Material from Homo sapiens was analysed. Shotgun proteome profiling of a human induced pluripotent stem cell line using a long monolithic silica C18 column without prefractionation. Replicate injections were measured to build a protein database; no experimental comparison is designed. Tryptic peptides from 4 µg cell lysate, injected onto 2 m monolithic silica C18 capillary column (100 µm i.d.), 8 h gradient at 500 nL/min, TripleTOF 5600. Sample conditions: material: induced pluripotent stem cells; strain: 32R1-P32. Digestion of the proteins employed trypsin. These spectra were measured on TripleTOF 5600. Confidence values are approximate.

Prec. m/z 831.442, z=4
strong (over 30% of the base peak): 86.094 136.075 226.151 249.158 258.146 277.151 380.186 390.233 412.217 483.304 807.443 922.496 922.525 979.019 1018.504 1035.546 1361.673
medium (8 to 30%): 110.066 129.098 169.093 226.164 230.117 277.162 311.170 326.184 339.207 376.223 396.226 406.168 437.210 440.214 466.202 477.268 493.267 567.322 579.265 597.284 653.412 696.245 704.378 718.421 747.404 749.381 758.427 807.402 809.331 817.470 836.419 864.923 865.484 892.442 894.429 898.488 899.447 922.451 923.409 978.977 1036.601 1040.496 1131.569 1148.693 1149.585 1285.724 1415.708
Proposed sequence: YIIVTQVGPGPQILDDPC[Carbamidomethyl]AHLLGPDGLPKPAA (probable)
Modified residues: carbamidomethylation on C18
Chemical formula: C151H240N38O44S
Calculated monoisotopic mass: 3321.7431 Da
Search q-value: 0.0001
Protein's organism: Homo sapiens
Order not fixed by the main ion series: Y1-I2, V4-Q6, G8-Q12, P17-A19, H20-L22, P24-K29, P30-A32
Peak labels: 249.158 [a2+]; 258.146 [y3+]; 277.151 [b2+]; 136.075 [Y immonium]; 1035.546 [y20++]; 86.094 [L/I immonium]; 922.496 [y10+]; 390.233 [b3+]; 807.443 [y16++]; 579.265 [PC[Carbamidomethyl]AHL internal]; 865.484 [y9+]; 718.421 [b6+]; 311.170 [VGPG internal]; 817.470 [b7+]; 1285.724 [y13+]; 922.451 [y18++]; 864.923 [y17++]; 978.977 [y19++]